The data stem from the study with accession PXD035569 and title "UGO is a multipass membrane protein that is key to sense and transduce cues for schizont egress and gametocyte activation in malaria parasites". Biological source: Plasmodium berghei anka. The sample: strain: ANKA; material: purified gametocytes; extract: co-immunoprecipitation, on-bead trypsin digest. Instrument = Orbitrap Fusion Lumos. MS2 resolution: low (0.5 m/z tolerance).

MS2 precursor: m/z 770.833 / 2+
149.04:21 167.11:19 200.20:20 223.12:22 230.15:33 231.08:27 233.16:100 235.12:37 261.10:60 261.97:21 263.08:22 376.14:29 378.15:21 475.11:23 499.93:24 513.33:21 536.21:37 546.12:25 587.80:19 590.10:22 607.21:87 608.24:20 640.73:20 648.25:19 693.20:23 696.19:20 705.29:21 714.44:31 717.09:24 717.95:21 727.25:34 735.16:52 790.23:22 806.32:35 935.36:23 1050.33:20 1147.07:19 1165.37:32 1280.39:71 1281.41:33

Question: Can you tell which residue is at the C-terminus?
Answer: Lysine, K.

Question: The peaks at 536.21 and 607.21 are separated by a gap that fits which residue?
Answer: They sit 71.00 apart, and that matches alanine (A) (residue mass 71.04).

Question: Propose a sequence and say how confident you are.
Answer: LFDDDEAKAC[Carbamidomethyl]DNK
P(correct): 0.99

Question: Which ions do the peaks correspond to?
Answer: a2 233.16, y2 or b2 261.10, y3 or b3 376.14, y4 536.21, y5-NH3 590.10, y5 607.21, y5 iso1 608.24, y11²⁺ or b11²⁺ 640.73, y12-H2O²⁺ 705.29, y12²⁺ 714.44, y6 or b6 735.16, y7 806.32, y8 935.36, y9 1050.33, y10 1165.37, y11 1280.39, y11 iso1 1281.41